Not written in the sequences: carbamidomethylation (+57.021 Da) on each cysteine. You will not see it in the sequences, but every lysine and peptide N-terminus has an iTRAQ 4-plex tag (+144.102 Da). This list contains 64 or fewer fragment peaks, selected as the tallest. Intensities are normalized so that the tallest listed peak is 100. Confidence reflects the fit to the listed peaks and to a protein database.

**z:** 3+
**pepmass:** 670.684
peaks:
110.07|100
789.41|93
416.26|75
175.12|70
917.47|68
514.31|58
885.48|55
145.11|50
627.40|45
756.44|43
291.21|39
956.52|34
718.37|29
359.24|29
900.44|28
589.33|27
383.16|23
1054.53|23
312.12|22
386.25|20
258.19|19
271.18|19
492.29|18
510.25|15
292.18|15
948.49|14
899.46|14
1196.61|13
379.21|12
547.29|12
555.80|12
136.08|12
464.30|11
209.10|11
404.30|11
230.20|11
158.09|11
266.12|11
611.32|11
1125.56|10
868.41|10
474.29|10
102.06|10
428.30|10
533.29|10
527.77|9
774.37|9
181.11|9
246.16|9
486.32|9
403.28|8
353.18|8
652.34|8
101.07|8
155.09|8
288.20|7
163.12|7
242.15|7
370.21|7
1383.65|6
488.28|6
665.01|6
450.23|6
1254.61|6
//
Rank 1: IQQLEEAHQAETEALR
Match confidence: 0.99
Mods: only the fixed ones; Formula: C82[13C]3H140N25[15N]O30; Monoisotopic mass: 2009.0300 Da; Share of listed intensity explained: 73%; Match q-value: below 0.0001; Source protein: Nuclear mitotic apparatus protein 1 (Numa1, E9Q7G0); Residues: 765-780; Neutral mass: 2009.030 Da
Assignments:
  110.07 immonium H
  789.41 y7
  175.12 y1
  917.47 y8
  514.31 b3
  885.48 b6
  145.11 cleaved tag
  627.40 b4
  756.44 b5
  956.52 b7
  718.37 y6
  359.24 y3
  900.44 y8-NH3
  589.33 y5
  1054.53 y9
  386.25 b2
  258.19 b1
  271.18 y2-NH3
  899.46 y8-H2O
  547.29 b8^2
  209.10 int. AH
  230.20 a1
  158.09 y1-NH3
  266.12 int. HQ
  611.32 b9^2
  1125.56 y10
  868.41 y15-NH3^2
  102.06 immonium E
  527.77 y9^2
  181.11 int. AH-CO
  486.32 a3
  101.07 immonium Q
  288.20 y2
  242.15 int. QL
  370.21 int. QQL
  1383.65 y12
  488.28 y4
  665.01 prec-NH3^3
  450.23 y8-H2O^2
  1254.61 y11

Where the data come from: The sample analysed here came from Mus musculus. Conditions of this sample: material: sperm; itraq mix: Cmtm4 knockout and wild type. Protease: trypsin. The mass spectrometer was Q Exactive.